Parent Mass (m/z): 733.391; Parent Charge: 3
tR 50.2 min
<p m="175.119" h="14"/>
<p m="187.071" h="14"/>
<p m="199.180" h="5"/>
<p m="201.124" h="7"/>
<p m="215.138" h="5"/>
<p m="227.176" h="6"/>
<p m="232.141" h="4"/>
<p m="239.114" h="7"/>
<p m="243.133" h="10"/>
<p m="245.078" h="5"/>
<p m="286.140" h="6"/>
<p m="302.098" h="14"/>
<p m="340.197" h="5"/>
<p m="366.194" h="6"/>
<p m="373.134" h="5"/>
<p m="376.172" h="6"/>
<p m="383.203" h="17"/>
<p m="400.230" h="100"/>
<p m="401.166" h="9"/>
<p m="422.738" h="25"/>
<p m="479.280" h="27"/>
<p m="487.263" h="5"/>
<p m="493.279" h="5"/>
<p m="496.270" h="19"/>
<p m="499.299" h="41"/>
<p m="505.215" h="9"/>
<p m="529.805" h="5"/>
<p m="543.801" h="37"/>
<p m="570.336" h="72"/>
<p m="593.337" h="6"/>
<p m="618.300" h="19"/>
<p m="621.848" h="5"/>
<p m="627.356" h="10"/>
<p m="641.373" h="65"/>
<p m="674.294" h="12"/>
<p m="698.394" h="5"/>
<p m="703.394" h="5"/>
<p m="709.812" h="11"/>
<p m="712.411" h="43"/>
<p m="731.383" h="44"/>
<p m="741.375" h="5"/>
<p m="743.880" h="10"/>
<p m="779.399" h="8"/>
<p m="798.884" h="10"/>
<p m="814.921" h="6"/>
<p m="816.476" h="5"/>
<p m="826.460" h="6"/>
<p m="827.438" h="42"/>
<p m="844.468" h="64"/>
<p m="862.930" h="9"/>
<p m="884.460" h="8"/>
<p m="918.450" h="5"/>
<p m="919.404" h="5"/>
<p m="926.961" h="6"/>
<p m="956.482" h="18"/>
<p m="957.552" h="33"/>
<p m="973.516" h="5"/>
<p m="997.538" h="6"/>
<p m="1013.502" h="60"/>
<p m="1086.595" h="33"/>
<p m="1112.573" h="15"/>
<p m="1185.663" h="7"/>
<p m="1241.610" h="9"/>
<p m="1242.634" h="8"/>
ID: THHELLLIEVGEDAAAVPAGR
Estimated probability: 0.99
Formula: C96H156N28O31; Intensity explained: 87%; Backbone bonds with an ion: 18 of 20; Protein: VOC domain-containing protein (FRAAL1366, Q0RQZ7); Taxon: Frankia alni
Peaks accounted for:
<p m="175.119" h="14"/> y1+
<p m="187.071" h="14"/> internal-GE
<p m="199.180" h="5"/> internal-LL-CO
<p m="201.124" h="7"/> unassigned
<p m="215.138" h="5"/> internal-EL-CO
<p m="227.176" h="6"/> internal-LL
<p m="232.141" h="4"/> y2+
<p m="239.114" h="7"/> b2+
<p m="243.133" h="10"/> internal-EL
<p m="245.078" h="5"/> internal-ED
<p m="286.140" h="6"/> internal-EVG
<p m="302.098" h="14"/> internal-GED
<p m="340.197" h="5"/> unassigned
<p m="366.194" h="6"/> b6++
<p m="373.134" h="5"/> internal-GEDA
<p m="376.172" h="6"/> b3+
<p m="383.203" h="17"/> y4-NH3+
<p m="400.230" h="100"/> y4+
<p m="401.166" h="9"/> internal-VGED
<p m="422.738" h="25"/> b7++
<p m="479.280" h="27"/> b8++
<p m="487.263" h="5"/> unassigned
<p m="493.279" h="5"/> internal-HELL
<p m="496.270" h="19"/> unassigned
<p m="499.299" h="41"/> y5+
<p m="505.215" h="9"/> b4+
<p m="529.805" h="5"/> unassigned
<p m="543.801" h="37"/> b9++
<p m="570.336" h="72"/> y6+
<p m="593.337" h="6"/> b10++
<p m="618.300" h="19"/> b5+
<p m="621.848" h="5"/> b11++
<p m="627.356" h="10"/> unassigned
<p m="641.373" h="65"/> y7+
<p m="674.294" h="12"/> unassigned
<p m="698.394" h="5"/> unassigned
<p m="703.394" h="5"/> a6+
<p m="709.812" h="11"/> unassigned
<p m="712.411" h="43"/> y8+
<p m="731.383" h="44"/> b6+
<p m="741.375" h="5"/> unassigned
<p m="743.880" h="10"/> b13++
<p m="779.399" h="8"/> b14++
<p m="798.884" h="10"/> unassigned
<p m="814.921" h="6"/> b15++
<p m="816.476" h="5"/> a7+
<p m="826.460" h="6"/> b7-H2O+
<p m="827.438" h="42"/> y9+
<p m="844.468" h="64"/> b7+
<p m="862.930" h="9"/> unassigned
<p m="884.460" h="8"/> unassigned
<p m="918.450" h="5"/> unassigned
<p m="919.404" h="5"/> unassigned
<p m="926.961" h="6"/> unassigned
<p m="956.482" h="18"/> y10+
<p m="957.552" h="33"/> b8+
<p m="973.516" h="5"/> unassigned
<p m="997.538" h="6"/> unassigned
<p m="1013.502" h="60"/> y11+
<p m="1086.595" h="33"/> b9+
<p m="1112.573" h="15"/> y12+
<p m="1185.663" h="7"/> b10+
<p m="1241.610" h="9"/> y13+
<p m="1242.634" h="8"/> unassigned

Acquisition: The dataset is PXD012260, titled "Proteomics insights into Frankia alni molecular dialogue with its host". Taxon: Frankia alni ACN14a. Cleavage enzyme: trypsin. Spectra from Q Exactive.